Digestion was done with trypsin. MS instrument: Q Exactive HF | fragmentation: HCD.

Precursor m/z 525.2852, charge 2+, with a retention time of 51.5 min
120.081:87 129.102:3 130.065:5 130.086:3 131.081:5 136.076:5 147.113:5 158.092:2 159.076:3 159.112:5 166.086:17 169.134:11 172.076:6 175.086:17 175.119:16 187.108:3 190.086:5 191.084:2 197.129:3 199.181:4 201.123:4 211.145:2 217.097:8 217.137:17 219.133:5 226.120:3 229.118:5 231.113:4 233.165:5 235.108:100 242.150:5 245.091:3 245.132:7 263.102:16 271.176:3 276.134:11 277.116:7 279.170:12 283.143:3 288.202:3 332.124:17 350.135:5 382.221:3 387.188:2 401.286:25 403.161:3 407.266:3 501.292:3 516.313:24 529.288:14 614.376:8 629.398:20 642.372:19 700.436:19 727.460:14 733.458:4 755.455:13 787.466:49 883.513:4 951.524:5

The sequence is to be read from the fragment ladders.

The neutral mass calculated from the precursor m/z 525.2852 and charge 2+ is 1048.556 Da.

For the y series, read from the C-terminus and start from water plus a proton (19.018):
y1 175.119: +156.101 = R
y2 288.202: +113.083 = L/I
y3 401.286: +113.084 = L/I
y4 516.313: +115.027 = D
y5 629.398: +113.085 = L/I
y6 700.436: +71.038 = A
y7 787.466: +87.030 = S
Mass difference, last y ion to MH+: 262.10 = maybe D + F, or M + M; order not shown

Here is the b series, read from the N-terminus and starting from a proton (1.007):
b2 263.102: +262.095 = maybe D + F, or M + M; order not shown
b3 350.135: +87.033 = S

Result: [262.095]SALDLLR, incomplete where a mass is shown. Each L may be isoleucine.

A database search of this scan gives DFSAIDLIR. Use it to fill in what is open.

Gap 262.095 -> DF (262.095)
Total: 1048.555 Da calculated, 1048.556 Da from the precursor.

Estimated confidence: 99%
Peak identities: 175.119: y1, 288.202: y2, 401.286: y3, 516.313: y4, 629.398: y5, 700.436: y6, 787.466: y7, 263.102: b2, 350.135: b3, 158.092: y1-NH3, 271.176: y2-NH3, 245.091: b2-H2O, 332.124: b3-H2O, 403.161: b4-H2O, 235.108: a2, 131.081: internal-SA-CO, 159.076: internal-SA, 201.123: internal-ID-CO, 229.118: internal-ID, 387.188: internal-SAID, 120.081: immonium F